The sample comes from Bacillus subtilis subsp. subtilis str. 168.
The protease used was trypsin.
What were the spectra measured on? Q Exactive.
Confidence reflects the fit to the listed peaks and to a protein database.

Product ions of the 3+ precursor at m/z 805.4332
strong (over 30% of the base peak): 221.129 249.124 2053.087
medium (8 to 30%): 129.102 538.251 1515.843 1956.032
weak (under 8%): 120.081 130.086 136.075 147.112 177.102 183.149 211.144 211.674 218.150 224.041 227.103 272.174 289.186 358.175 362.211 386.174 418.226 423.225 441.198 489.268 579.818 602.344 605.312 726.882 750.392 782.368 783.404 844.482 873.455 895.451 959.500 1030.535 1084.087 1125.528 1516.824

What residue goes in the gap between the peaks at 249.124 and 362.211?
Gap 113.087: leucine or isoleucine (L/I), residue mass 113.084.

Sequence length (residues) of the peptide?
Number of residues: 22.

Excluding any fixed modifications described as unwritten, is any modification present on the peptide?
Negative.

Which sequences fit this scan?
TFLPPLDDPFLKADELIAEAAK (very high, 99%)

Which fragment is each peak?
imm. F (120.08); y1-H2O (129.10); y1-NH3 (130.09); y1 (147.11); internal LP-CO (183.15); internal LP (211.14); y2 (218.15); a2 (221.13); b2 (249.12); y3 (289.19); b3 (362.21); y4 (418.23); internal PPLD (423.23); internal PLDD (441.20); y5 (489.27); internal PPLDD (538.25); y11²⁺ (579.82); y6 (602.34); y8 (844.48); y16²⁺ (873.46); y9 (959.50); y10 (1030.54); y14 (1515.84); y18 (1956.03); y19 (2053.09)

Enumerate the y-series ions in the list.
y1, y2, y3, y4, y5, y6, y8, y9, y10, y11, y14, y16, y18 and y19.

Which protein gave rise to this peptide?
2',3'-cyclic-nucleotide 2'-phosphodiesterase (ymdB, O31775), residues 119 to 140.